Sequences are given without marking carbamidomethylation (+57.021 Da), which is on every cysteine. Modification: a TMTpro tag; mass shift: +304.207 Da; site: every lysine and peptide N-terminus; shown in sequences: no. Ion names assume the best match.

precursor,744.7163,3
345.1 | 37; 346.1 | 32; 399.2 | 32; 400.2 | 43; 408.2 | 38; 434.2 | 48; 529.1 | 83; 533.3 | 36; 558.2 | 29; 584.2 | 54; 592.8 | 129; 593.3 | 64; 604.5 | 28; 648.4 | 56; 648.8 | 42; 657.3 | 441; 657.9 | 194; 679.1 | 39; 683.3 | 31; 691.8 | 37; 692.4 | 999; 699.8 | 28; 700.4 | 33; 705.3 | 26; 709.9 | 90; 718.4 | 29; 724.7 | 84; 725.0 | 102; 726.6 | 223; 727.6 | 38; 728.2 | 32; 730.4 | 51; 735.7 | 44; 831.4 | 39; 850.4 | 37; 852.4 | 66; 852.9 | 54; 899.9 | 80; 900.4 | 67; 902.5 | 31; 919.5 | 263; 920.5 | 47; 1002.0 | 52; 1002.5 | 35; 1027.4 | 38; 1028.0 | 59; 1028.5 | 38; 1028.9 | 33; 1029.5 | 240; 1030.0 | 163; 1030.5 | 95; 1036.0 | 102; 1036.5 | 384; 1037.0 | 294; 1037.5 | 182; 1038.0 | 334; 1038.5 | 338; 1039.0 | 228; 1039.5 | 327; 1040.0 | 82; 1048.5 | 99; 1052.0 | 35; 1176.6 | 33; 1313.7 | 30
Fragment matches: 592.8 y9(2+) | 850.4 y14(2+) | 899.9 y15(2+) +V | 434.2 b1 +E | 533.3 b2 +V | 604.5 b3 +A | 705.3 b4 +T | 1048.5 b7 +VDE | 1176.6 b8 +Q | 692.4 b10(2+) +HA | 852.4 b12(2+) +YR | 1029.5 b15(2+) +PQE | 831.4 y6-17 | 529.1 y8(2+) or y4 | 657.3 y10(2+) or b9(2+) | 919.5 y7 or b6
Peptide: EVATVDEQHAYRPQER - 99%
Mods: only the fixed ones; Theoretical neutral mass: 2231.1255 Da; Precursor mass error: +0.7 ppm; Backbone bonds with an ion: 9 of 15; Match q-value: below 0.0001; Protein's organism: Streptomyces formicae; Precursor neutral mass: 2231.127 Da

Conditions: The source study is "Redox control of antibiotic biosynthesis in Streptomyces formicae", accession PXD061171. Species of origin: Streptomyces formicae. The digesting enzyme was trypsin. Instrument used: Orbitrap Eclipse. Fragmentation used: CID. Fragment masses are of low resolution, good to about 0.5 m/z.